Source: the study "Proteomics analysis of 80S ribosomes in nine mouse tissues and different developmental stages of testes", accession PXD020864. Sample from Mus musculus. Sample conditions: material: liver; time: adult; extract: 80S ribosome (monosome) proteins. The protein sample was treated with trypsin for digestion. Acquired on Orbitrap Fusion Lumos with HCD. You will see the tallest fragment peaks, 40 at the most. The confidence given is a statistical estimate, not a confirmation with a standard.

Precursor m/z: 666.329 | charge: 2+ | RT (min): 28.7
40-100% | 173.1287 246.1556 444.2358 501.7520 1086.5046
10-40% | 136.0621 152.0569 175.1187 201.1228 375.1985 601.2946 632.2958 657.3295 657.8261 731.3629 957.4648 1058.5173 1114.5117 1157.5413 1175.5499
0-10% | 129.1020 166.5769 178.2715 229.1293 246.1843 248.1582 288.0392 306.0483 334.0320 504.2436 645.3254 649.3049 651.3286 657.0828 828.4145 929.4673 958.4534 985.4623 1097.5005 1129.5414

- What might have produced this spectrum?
  #1 SIEDRVQEEAR: 0.99

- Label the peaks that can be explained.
  y2 246.1556; b9 1086.5046; y7(2+) 444.2358; y8(2+) 501.7520; a2 173.1287; y1 175.1187; precursor-NH3(2+) 657.8261; y9-NH3 1114.5117; b10 1157.5413; b8 957.4648; y3 375.1985; y6 731.3629; precursor-H2O(2+) 657.3295; b5 601.2946; y5 632.2958; b2 201.1228; b7 828.4145; y8-NH3 985.4623; a10 1129.5414; a8 929.4673; y2-NH3 229.1293; y4 504.2436

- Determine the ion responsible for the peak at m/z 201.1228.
  At m/z 201.1228: b2, corresponding to the first 2 residues (SI), charge 1+.